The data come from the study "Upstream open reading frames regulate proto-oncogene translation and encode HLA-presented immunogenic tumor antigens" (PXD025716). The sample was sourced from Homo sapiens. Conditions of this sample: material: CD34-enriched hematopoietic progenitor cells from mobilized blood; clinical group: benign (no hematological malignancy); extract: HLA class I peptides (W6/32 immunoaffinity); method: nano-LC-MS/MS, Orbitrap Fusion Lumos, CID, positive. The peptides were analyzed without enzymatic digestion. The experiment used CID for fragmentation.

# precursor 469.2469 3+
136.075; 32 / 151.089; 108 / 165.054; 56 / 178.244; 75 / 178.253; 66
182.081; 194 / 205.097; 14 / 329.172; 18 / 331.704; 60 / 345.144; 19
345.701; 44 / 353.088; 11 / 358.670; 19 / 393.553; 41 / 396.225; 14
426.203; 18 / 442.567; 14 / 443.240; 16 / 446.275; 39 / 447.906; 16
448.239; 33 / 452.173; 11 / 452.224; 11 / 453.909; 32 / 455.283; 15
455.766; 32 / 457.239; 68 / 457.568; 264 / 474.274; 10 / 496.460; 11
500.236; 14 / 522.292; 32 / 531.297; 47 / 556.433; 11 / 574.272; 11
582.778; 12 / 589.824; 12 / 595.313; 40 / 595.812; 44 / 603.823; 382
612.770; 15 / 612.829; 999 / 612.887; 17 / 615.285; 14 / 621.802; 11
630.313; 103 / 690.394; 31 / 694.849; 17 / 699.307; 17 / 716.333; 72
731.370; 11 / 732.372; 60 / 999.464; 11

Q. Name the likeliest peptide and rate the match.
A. KLFGPFTRNYY, 99%

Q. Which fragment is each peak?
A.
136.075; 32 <imm. Y> / 151.089; 108 <n/a> / 165.054; 56 <n/a> / 178.244; 75 <n/a> / 178.253; 66 <n/a>
182.081; 194 <y1> / 205.097; 14 <int. FG> / 329.172; 18 <n/a> / 331.704; 60 <n/a> / 345.144; 19 <y2>
345.701; 44 <b6(2+)> / 353.088; 11 <n/a> / 358.670; 19 <y5(2+)> / 393.553; 41 <n/a> / 396.225; 14 <b7(2+)>
426.203; 18 <n/a> / 442.567; 14 <n/a> / 443.240; 16 <n/a> / 446.275; 39 <b4> / 447.906; 16 <n/a>
448.239; 33 <n/a> / 452.173; 11 <n/a> / 452.224; 11 <n/a> / 453.909; 32 <n/a> / 455.283; 15 <n/a>
455.766; 32 <n/a> / 457.239; 68 <n/a> / 457.568; 264 <n/a> / 474.274; 10 <b8(2+)> / 496.460; 11 <n/a>
500.236; 14 <y8-18(2+)> / 522.292; 32 <b9-18(2+)> / 531.297; 47 <b9(2+)> / 556.433; 11 <n/a> / 574.272; 11 <n/a>
582.778; 12 <y9(2+)> / 589.824; 12 <n/a> / 595.313; 40 <n/a> / 595.812; 44 <n/a> / 603.823; 382 <b10-18(2+)>
612.770; 15 <n/a> / 612.829; 999 <b10(2+)> / 612.887; 17 <n/a> / 615.285; 14 <y4> / 621.802; 11 <n/a>
630.313; 103 <y10-18(2+)> / 690.394; 31 <b6> / 694.849; 17 <n/a> / 699.307; 17 <y5-17> / 716.333; 72 <y5>
731.370; 11 <n/a> / 732.372; 60 <n/a> / 999.464; 11 <y8-18>

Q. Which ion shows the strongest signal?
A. The ion b10(2+) accounts for m/z 612.829: the first 10 residues (KLFGPFTRNY), charge 2+.

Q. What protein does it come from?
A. Cytochrome b-245 light chain (CYBA, P13498), residues 78 to 88.

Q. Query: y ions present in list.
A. y1, y2, y4, y5 and y9.

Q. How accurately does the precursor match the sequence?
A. Computed m/z 469.2470, giving -0.1 ppm error.